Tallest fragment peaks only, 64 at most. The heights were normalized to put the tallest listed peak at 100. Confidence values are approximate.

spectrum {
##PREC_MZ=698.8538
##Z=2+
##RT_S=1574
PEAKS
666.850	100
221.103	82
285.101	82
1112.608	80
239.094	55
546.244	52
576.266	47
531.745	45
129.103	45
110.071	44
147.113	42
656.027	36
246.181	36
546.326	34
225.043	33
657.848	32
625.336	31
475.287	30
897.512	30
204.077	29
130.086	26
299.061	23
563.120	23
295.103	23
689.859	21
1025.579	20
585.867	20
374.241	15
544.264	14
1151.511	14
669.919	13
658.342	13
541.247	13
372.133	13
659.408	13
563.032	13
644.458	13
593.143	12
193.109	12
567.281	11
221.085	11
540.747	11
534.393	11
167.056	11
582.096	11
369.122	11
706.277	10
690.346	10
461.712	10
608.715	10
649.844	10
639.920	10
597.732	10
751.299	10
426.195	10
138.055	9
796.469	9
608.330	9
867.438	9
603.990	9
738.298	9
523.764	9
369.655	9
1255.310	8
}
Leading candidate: M[Oxidation]HSQTHLATGAVK
Confidence in the match: confident, 99%
Modified residues: oxidation on M1
Theoretical neutral mass: 1395.6929 Da
Source protein: IQ domain-containing protein N (IQCN, Q9H0B3)
Fragment annotation: 110.071 [immonium H], 129.103 [y1-H2O], 130.086 [y1-NH3], 147.113 [y1], 221.103 [b2-CH4SO], 246.181 [y2], 285.101 [b2], 369.655 [b6²⁺], 372.133 [b3], 374.241 [y4], 426.195 [b7²⁺], 461.712 [b8²⁺], 475.287 [y5], 531.745 [b10-H2O²⁺], 540.747 [b10²⁺], 541.247 [b10²⁺+i], 546.326 [y6], 576.266 [b11²⁺], 625.336 [y12²⁺], 659.408 [y7], 666.850 [p-CH4SO²⁺], 690.346 [p-NH3²⁺], 738.298 [b6], 796.469 [y8], 897.512 [y9], 1025.579 [y10], 1112.608 [y11]

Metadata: Sample organism: Homo sapiens. Conditions of this sample: material: ejaculated spermatozoa. Protease used: trypsin. MS2 fragmentation method: HCD.